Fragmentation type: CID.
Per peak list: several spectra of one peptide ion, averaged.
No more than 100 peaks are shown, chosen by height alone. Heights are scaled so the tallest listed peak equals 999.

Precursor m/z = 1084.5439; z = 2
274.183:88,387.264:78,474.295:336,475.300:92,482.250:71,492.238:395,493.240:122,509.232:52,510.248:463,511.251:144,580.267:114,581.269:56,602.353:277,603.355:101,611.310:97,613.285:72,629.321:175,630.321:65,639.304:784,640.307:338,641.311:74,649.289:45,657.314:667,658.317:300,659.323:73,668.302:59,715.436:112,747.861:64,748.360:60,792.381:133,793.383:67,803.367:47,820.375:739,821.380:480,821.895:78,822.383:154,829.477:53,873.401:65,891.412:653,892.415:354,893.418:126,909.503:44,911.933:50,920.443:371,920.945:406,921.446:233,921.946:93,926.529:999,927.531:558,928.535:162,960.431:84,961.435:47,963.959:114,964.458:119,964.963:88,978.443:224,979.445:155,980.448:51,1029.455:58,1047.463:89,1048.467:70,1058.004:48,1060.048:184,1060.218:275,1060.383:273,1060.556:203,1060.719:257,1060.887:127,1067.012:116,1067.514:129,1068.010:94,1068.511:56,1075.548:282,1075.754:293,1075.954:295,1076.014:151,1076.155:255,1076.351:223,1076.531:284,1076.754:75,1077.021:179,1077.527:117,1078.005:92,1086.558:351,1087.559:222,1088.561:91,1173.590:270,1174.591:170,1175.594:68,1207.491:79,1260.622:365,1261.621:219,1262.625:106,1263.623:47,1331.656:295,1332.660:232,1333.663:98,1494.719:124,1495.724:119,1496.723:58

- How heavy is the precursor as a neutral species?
  2167.073 Da; that is (m/z − 1.00728) times 2.

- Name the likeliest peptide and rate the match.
    QLSPTFYASSC(cam)PNLQSIVR, very high

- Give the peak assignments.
  y2 = 274.183; y3 = 387.264; y4 = 474.295; y4 13C = 475.300; internal PTFY = 509.232; b5-NH3 = 510.248; b5-NH3 13C = 511.251; internal PTFYA = 580.267; internal PTFYA 13C = 581.269; y5 = 602.353; y5 13C = 603.355; b6-NH3 = 657.314; b6-NH3 13C = 658.317; b6-NH3 13C2 = 659.323; y6 = 715.436; y13++ = 747.861; y13++ 13C = 748.360; b7-NH3 = 820.375; b7-NH3 13C = 821.380; b7-NH3 13C2 = 822.383; y7 = 829.477; b8-NH3 = 891.412; b8-NH3 13C = 892.415; b8-NH3 13C2 = 893.418; y8-NH3 = 909.503; y16-NH3++ = 911.933; y16++ = 920.443; y16++ 13C = 920.945; y16++ 13C2 = 921.446; y16++ 13C3 = 921.946; y8 = 926.529; y8 13C = 927.531; y8 13C2 = 928.535; y17++ = 963.959; y17++ 13C = 964.458; y17++ 13C2 = 964.963; b9-NH3 = 978.443; b9-NH3 13C = 979.445; b9-NH3 13C2 = 980.448; p-NH3++ = 1076.014; p-NH3++ 13C = 1076.531; p-NH3++ 13C2 = 1077.021; p-NH3++ 13C3 = 1077.527; y9 = 1086.558; y9 13C = 1087.559; y9 13C2 = 1088.561; y10 = 1173.590; y10 13C = 1174.591; y10 13C2 = 1175.594; y11 = 1260.622; y11 13C = 1261.621; y11 13C2 = 1262.625; y11 13C3 = 1263.623; y12 = 1331.656; y12 13C = 1332.660; y12 13C2 = 1333.663; y13 = 1494.719; y13 13C = 1495.724; y13 13C2 = 1496.723